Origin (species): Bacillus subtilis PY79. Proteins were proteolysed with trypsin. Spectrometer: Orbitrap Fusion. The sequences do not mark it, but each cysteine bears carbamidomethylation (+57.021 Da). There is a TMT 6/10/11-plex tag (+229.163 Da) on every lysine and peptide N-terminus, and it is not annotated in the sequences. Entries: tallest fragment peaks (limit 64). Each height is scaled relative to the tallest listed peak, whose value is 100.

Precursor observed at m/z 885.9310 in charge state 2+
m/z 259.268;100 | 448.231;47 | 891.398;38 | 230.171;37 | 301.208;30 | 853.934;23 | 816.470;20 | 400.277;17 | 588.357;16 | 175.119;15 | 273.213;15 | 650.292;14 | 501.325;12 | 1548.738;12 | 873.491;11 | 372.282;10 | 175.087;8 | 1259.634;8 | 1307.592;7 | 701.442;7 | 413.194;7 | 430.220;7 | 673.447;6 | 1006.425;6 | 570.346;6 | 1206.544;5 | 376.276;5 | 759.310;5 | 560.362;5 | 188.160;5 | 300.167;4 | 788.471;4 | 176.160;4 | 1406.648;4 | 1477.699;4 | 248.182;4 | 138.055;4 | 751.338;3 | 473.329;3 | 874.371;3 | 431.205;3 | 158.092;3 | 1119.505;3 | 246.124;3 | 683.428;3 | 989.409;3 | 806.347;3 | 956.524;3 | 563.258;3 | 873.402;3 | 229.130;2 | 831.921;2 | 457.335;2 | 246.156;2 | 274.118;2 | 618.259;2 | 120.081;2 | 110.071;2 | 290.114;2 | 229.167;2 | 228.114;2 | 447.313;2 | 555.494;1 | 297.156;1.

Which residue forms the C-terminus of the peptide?
R, arginine.

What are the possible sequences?
1) AVTSIDGM(ox)TSDW(ox)AR - 0.90

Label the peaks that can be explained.
y1-NH3 = 158.09 | y1 = 175.12 | y2-NH3 = 229.13 | cleaved tag = 230.17 | internal-W(ox)A-CO = 246.12 | y2 = 246.16 | a1 = 273.21 | internal-W(ox)A = 274.12 | b1 = 301.21 | a2 = 372.28 | b2 = 400.28 | y3-H2O = 430.22 | y3-NH3 = 431.21 | y3 = 448.23 | a3 = 473.33 | b3 = 501.33 | a4 = 560.36 | y4 = 563.26 | b4-H2O = 570.35 | b4 = 588.36 | y5 = 650.29 | a5 = 673.45 | b5-H2O = 683.43 | b5 = 701.44 | y6 = 751.34 | a6 = 788.47 | b6 = 816.47 | precursor-CH4SO++ = 853.93 | b7 = 873.49 | y8-CH4SO = 891.40 | b8-CH4SO = 956.52 | y9-CH4SO = 1006.43 | y10-CH4SO = 1119.51 | y11-CH4SO = 1206.54 | b11-CH4SO = 1259.63 | y12-CH4SO = 1307.59

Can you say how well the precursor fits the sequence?
The deviation from the calculated m/z of 885.9301 is +1.0 ppm.

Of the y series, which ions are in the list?
y1, y2, y3, y4, y5 and y6.